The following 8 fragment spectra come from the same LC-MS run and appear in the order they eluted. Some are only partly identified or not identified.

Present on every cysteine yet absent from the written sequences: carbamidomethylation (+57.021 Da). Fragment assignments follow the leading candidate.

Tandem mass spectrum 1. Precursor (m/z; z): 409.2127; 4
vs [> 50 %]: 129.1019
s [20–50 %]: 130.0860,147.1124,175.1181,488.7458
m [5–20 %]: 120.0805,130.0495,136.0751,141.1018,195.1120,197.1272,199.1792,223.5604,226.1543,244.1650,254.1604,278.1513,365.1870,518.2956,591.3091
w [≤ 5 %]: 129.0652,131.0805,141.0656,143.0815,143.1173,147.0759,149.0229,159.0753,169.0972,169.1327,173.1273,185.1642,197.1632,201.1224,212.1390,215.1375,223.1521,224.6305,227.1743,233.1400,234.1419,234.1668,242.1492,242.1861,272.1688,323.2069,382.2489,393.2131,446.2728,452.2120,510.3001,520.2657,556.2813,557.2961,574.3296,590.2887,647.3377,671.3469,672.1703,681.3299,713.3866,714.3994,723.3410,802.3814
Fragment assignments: 147.1124 -> y1+ +K; 278.1513 -> y2+ +M; 365.1870 -> y3+ +S; 452.2120 -> y4+ +S; 723.3410 -> y7+ +PSS; 488.7458 -> y9++ +PR; 242.1861 -> b2+ +KL; 591.3091 -> b11++; 129.1019 -> y1-H2O+; 130.0860 -> y1-NH3+; 510.3001 -> b5-H2O+
Suggested sequence: KLQGTEPRPSSSSMK picked at isotope +1 - high

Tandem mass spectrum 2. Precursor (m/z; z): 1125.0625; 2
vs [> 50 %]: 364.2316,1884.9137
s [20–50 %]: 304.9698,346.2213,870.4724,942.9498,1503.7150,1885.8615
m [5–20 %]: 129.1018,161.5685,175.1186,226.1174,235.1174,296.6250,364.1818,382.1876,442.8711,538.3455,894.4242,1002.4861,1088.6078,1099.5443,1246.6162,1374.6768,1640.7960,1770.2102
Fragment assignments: 175.1186 -> y1+ +R; 538.3455 -> y4+ +HIL; 870.4724 -> y8+; 1099.5443 -> y10+ +ND; 1246.6162 -> y11+ +F; 1374.6768 -> y12+ +Q; 1503.7150 -> y13+ +E; 894.4242 -> y15++ +FH; 1884.9137 -> y16+ +P; 942.9498 -> y16++; 364.2316 -> b3+ +LLH; 1002.4861 -> y17-H2O++; 346.2213 -> b3-H2O+; 235.1174 -> internal HP; 382.1876 -> internal HPF
Suggested sequence: LLHPFHEQFNDSSGTHILR picked at isotope +1 - high

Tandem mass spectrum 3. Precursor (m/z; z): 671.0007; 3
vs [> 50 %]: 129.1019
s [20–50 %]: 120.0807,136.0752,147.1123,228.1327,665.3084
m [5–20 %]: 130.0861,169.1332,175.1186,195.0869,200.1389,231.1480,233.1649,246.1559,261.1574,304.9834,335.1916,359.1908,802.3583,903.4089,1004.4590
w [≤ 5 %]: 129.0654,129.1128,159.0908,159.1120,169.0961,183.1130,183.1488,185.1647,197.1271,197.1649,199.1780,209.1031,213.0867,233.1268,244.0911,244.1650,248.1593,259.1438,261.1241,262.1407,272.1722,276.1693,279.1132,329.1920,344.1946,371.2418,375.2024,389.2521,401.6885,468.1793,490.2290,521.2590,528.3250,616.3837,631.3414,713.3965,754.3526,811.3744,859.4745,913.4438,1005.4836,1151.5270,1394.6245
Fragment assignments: 147.1123 -> y1+ +K; 248.1593 -> y2+ +T; 335.1916 -> y3+ +S; 521.2590 -> y5+ +GE; 665.3084 -> y7+ +GS; 802.3583 -> y8+ +H; 401.6885 -> y8++; 903.4089 -> y9+ +T; 1004.4590 -> y10+ +T; 1151.5270 -> y11+ +F; 1394.6245 -> y13+ +NE; 754.3526 -> y14++ +L; 811.3744 -> y15++ +N; 276.1693 -> b2+ +KF; 389.2521 -> b3+ +I; 616.3837 -> b5+ +NL; 859.4745 -> b7+ +NE; 129.1019 -> y1-H2O+; 130.0861 -> y1-NH3+; 259.1438 -> b2-NH3+; 371.2418 -> b3-H2O+; 713.3965 -> b6-NH3+; 375.2024 -> internal FIN; 120.0807 -> imm F
Suggested sequence: KFINLNEFTTHGSGESTK picked at isotope +1 - high

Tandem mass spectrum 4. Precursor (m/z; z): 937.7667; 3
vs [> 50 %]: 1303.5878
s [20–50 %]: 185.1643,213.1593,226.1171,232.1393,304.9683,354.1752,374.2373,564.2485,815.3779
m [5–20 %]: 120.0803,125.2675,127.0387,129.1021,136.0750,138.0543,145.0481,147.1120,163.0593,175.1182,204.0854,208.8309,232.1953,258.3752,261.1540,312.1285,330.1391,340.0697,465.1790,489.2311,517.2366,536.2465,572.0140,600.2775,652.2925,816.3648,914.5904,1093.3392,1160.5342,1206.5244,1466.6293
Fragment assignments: 175.1182 -> y1+ +R; 232.1393 -> y2+ +G; 815.3779 -> y7+; 1206.5244 -> y10+ +PMY; 1303.5878 -> y11+ +P; 652.2925 -> y11++; 1466.6293 -> y12+ +Y; 213.1593 -> b2+ +VI; 330.1391 -> y3-NH3+; 185.1643 -> a2+; 226.1171 -> internal QP; 354.1752 -> internal QPQ; 517.2366 -> internal PQQY; 136.0750 -> imm Y
Suggested sequence: VINSQYGTQPQQYPPMYPAHYDGR picked at isotope +1 - fairly high

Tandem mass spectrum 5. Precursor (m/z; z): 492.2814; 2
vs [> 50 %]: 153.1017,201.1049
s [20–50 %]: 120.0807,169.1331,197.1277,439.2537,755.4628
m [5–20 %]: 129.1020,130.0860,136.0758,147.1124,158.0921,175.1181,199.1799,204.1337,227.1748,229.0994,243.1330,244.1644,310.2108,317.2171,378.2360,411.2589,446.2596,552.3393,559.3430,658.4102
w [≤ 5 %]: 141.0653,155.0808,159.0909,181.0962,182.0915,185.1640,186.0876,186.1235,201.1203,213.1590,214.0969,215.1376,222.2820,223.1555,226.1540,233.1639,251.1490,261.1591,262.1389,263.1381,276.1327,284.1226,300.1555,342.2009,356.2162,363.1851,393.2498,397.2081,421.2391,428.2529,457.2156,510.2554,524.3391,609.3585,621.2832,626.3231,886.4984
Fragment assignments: 147.1124 -> y1+ +K; 204.1337 -> y2+ +G; 317.2171 -> y3+ +I; 446.2596 -> y4+ +E; 559.3430 -> y5+ +L; 658.4102 -> y6+ +V; 755.4628 -> y7+ +P; 378.2360 -> y7++; 886.4984 -> y8+ +M; 229.0994 -> b2+ +PM; 129.1020 -> y1-H2O+; 130.0860 -> y1-NH3+; 186.1235 -> y2-H2O+; 428.2529 -> y4-H2O+; 201.1049 -> a2+; 300.1555 -> internal EIG; 310.2108 -> internal PVL; 342.2009 -> internal VLE; 356.2162 -> internal LEI; 439.2537 -> internal PVLE; 552.3393 -> internal PVLEI; 609.3585 -> internal PVLEIG
Suggested sequence: PMPVLEIGK - high

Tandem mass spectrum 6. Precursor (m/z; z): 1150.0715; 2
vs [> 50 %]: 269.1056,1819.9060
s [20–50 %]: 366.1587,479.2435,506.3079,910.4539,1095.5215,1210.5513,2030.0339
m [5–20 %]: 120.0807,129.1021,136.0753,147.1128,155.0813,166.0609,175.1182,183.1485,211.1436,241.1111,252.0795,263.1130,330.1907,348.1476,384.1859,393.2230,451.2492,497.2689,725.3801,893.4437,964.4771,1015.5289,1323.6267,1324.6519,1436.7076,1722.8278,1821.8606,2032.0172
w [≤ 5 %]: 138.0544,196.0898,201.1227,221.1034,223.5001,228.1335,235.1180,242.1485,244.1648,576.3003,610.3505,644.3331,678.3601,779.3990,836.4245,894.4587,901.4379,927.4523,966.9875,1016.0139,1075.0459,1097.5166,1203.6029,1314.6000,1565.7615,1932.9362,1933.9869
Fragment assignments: 175.1182 -> y1+ +R; 393.2230 -> y3+ +AF; 506.3079 -> y4+ +I; 678.3601 -> y6+ +GD; 779.3990 -> y7+ +T; 836.4245 -> y8+ +G; 893.4437 -> y9+ +G; 964.4771 -> y10+ +A; 1095.5215 -> y11+ +M; 1210.5513 -> y12+ +D; 1323.6267 -> y13+ +L; 1436.7076 -> y14+ +L; 1722.8278 -> y17+ +GTQ; 1819.9060 -> y18+ +P; 910.4539 -> y18++; 966.9875 -> y19++ +L; 2030.0339 -> y20+ +P; 1015.5289 -> y20++; 269.1056 -> b2+ +MH; 366.1587 -> b3+ +P; 479.2435 -> b4+ +L; 576.3003 -> b5+ +P; 1203.6029 -> b11+; 901.4379 -> y18-H2O++; 1075.0459 -> y21-H2O++; 348.1476 -> b3-H2O+; 241.1111 -> a2+; 451.2492 -> a4+; 155.0813 -> internal PG; 183.1485 -> internal PL-CO; 211.1436 -> internal PL; 235.1180 -> internal HP; 242.1485 -> internal QL; 384.1859 -> internal PGTQ; 497.2689 -> internal PGTQL; 610.3505 -> internal PGTQLL; 120.0807 -> imm F
Suggested sequence: MHPLPGTQLLDMAGGTGDIAFR picked at isotope +1 - high

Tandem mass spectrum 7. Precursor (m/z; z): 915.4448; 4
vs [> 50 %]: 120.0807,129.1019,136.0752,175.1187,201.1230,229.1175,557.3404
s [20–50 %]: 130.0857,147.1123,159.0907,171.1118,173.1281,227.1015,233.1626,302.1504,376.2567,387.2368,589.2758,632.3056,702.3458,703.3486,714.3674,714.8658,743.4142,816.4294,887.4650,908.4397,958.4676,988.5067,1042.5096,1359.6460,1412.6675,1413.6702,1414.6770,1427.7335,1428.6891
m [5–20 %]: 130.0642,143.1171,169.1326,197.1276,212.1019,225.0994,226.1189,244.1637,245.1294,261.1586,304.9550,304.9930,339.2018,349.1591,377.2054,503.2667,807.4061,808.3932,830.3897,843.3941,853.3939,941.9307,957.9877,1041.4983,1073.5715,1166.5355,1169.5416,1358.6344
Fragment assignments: 175.1187 -> y1+ +R; 557.3404 -> y5+; 743.4142 -> y6+ +W; 1073.5715 -> y9+ +SDK; 1427.7335 -> y12+ +PEQ; 714.3674 -> y12++; 807.4061 -> y13++ +W; 908.4397 -> y15++ +AM; 1428.6891 -> y23++; 229.1175 -> b2+ +DL; 201.1230 -> a2+; 302.1504 -> internal VAM; 349.1591 -> internal PNH; 136.0752 -> imm Y; 159.0907 -> imm W; 714.8658 -> y12++ 13C
Suggested sequence: DLIPNHLSYYIYN[Deamidated]HVAMWPEQSDKWPVSVR - low or DLIPN[Deamidated]HLSYYIYNHVAMWPEQSDKWPVSVR - very low

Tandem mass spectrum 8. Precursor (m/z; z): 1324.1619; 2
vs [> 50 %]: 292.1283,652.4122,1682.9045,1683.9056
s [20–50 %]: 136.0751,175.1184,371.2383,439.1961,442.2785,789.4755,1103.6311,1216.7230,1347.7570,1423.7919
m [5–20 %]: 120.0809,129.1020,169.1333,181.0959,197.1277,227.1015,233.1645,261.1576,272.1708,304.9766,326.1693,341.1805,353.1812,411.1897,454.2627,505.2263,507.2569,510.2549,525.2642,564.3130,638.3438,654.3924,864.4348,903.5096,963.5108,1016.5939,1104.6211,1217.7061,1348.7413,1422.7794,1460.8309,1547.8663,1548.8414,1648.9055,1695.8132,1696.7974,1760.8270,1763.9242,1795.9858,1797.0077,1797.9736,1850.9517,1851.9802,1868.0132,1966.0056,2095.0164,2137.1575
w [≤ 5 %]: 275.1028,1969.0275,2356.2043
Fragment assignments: 175.1184 -> y1+ +R; 371.2383 -> y3+ +PV; 442.2785 -> y4+ +A; 652.4122 -> y6+ +PL; 789.4755 -> y7+ +H; 903.5096 -> y8+ +N; 1016.5939 -> y9+ +L; 1103.6311 -> y10+ +S; 1216.7230 -> y11+ +L; 1347.7570 -> y12+ +M; 1460.8309 -> y13+ +L; 1547.8663 -> y14+ +S; 1648.9055 -> y15+ +T; 1763.9242 -> y16+ +D; 1850.9517 -> y17+ +S; 1966.0056 -> y18+ +D; 2095.0164 -> y19+ +E; 292.1283 -> b2+ +YQ; 439.1961 -> b3+ +F; 275.1028 -> b2-NH3+; 169.1333 -> internal PV-CO; 197.1277 -> internal PV; 233.1645 -> internal FL-CO; 261.1576 -> internal FL; 505.2263 -> internal FLED; 120.0809 -> imm F; 136.0751 -> imm Y
Suggested sequence: YQFLEDSDTSLMLSLNHPLAPVR picked at isotope +1 - high

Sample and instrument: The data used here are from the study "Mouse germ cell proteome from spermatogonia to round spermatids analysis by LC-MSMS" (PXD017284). The specimen is from Mus musculus. The proteins were cleaved with trypsin. Instrument and fragmentation method: Q Exactive HF, HCD.